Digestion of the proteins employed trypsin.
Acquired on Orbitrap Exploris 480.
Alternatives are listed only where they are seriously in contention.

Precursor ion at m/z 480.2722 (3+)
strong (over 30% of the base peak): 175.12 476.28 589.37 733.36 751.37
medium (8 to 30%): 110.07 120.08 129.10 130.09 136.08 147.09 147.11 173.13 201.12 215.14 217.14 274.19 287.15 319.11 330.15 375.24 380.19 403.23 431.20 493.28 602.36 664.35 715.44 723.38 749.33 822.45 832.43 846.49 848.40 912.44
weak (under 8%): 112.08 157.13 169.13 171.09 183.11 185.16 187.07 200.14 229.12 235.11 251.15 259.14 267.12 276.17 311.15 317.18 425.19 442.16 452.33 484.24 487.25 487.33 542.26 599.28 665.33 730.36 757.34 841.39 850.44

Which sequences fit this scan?
IEHIGNSVITVTR - 99%

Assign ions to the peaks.
immonium H 110.07 | TV-CO internal 173.13 | y1+ 175.12 | TV-H2O internal 183.11 | TV internal 201.12 | a2+ 215.14 | HI internal 251.15 | y2-NH3+ 259.14 | y2+ 276.17 | y3+ 375.24 | b3+ 380.19 | y4+ 476.28 | b4+ 493.28 | y5+ 589.37 | b6+ 664.35 | a7+ 723.38 | b7-H2O+ 733.36 | b7+ 751.37 | a8+ 822.45 | b8-H2O+ 832.43 | b8+ 850.44

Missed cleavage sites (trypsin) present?
None present.

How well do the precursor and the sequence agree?
Using the theoretical m/z of 480.2719, one obtains an error of +0.6 ppm.

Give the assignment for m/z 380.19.
The m/z 380.19 peak is b3+, meaning the first 3 residues (IEH), charge 1+.